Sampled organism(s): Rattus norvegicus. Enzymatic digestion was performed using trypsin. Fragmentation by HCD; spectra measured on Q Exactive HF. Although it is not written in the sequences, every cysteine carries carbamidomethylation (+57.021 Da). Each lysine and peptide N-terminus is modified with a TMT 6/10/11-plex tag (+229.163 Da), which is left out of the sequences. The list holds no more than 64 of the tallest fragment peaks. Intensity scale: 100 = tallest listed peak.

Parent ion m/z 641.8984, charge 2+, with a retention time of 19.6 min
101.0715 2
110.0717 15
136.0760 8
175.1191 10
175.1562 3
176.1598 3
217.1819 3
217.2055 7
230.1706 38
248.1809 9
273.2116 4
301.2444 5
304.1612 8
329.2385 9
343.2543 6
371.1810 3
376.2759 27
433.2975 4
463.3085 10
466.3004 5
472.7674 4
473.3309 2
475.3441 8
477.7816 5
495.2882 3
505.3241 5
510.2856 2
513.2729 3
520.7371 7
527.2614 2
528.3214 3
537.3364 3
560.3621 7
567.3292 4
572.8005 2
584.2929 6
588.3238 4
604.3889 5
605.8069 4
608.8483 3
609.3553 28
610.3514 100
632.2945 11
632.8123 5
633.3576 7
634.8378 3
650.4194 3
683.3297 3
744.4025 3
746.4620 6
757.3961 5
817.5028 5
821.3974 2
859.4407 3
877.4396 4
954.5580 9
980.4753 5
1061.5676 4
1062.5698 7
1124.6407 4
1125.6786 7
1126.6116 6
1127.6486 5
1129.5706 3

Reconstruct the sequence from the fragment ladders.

The 2+ precursor at m/z 641.8984 corresponds to a neutral mass of 1281.782 Da.

y-ion series, C-terminus onward, starting at 19.018 (water plus a proton):
y1 376.2759: +357.2581 = K(+229.16)
y2 505.3241: +129.0482 = E
y4 746.4620: +241.1379 = a mass that would fit L/I + Q
y5 817.5028: +71.0408 = A
y6 954.5580: +137.0552 = H
Step from the final y ion to the whole peptide (MH+): 328.23 = V with the terminal +229.16

From the N-terminus, the b series, with one proton (1.007) as its origin:
b1 329.2385: +328.2312 = V with the terminal +229.16
b2 466.3004: +137.0619 = H
b3 537.3364: +71.0360 = A
b4 650.4194: +113.0830 = L/I
Last b -> MH+ - H2O (whole peptide): 614.36 = a gap of unknown composition

Across the two ladders, b 650.4194 to the complement of y 505.3241: 128.05 = Q

The matching sequence is VHALQEK, which has a calculated mass of 1281.781 Da. The steps do not tell L from I, so the letters chosen there are not shown by the ladders.

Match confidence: secure, 99%
Explained peaks: Imm-Q 101.0715, Imm-H 110.0717, intact tag 230.1706, a1 301.2444, b1 329.2385, y1 376.2759, b2 466.3004, y6²⁺ 477.7816, y2 505.3241, b3 537.3364, b4 650.4194, y4 746.4620, y5 817.5028, y6 954.5580